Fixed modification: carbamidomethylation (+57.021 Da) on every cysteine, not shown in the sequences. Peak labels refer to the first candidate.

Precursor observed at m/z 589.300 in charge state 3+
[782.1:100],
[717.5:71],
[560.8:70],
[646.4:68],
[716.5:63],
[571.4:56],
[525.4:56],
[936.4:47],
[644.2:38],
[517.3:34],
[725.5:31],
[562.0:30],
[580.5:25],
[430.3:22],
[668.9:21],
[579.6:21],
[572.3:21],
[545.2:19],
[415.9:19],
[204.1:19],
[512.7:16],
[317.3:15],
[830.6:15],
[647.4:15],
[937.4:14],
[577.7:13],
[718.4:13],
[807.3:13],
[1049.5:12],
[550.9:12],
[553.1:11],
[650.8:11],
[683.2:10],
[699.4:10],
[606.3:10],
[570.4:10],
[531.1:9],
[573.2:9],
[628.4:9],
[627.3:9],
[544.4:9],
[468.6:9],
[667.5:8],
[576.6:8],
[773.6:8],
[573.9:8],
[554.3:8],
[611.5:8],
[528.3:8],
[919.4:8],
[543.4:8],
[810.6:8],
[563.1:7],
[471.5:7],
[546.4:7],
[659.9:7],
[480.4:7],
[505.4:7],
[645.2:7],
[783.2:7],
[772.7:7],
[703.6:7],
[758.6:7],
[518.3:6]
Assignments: 782.1 = b14^2+; 717.5 = y7; 560.8 = b10^2+; 646.4 = y6; 716.5 = b13-18^2+ or y13-18^2+; 525.4 = b9^2+; 936.4 = b8; 644.2 = b6; 517.3 = y5; 725.5 = b13^2+ or y13^2+; 430.3 = y4; 668.9 = b12^2+; 545.2 = b5; 415.9 = y8^2+; 204.1 = y2; 317.3 = y3; 830.6 = y8; 647.4 = y6 13C; 937.4 = b8 13C; 718.4 = y7 13C; 807.3 = b7; 1049.5 = b9; 628.4 = y6-18; 627.3 = b6-17; 468.6 = b8^2+; 611.5 = y11^2+; 528.3 = b5-17; 919.4 = b8-17; 810.6 = b15^2+; 471.5 = y9-18^2+; 546.4 = b5 13C; 480.4 = y9^2+; 645.2 = b6 13C; 518.3 = y5 13C
Proposed sequence: SNDDIVYELAESILGK (secure, 99%)
PTMs: none
Intensity explained: 69%
Cleavages seen: 11 of 15
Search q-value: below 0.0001
Neutral mass: 1764.878 Da

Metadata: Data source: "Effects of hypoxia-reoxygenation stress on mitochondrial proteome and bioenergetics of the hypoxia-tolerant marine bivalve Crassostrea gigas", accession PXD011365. The sample material stems from Magallana gigas. Experimental condition: material: gill mitochondria; extract: phosphoprotein-enriched mitochondrial proteins. Proteolysis: trypsin. Expect fragment mass errors of up to 0.5 m/z.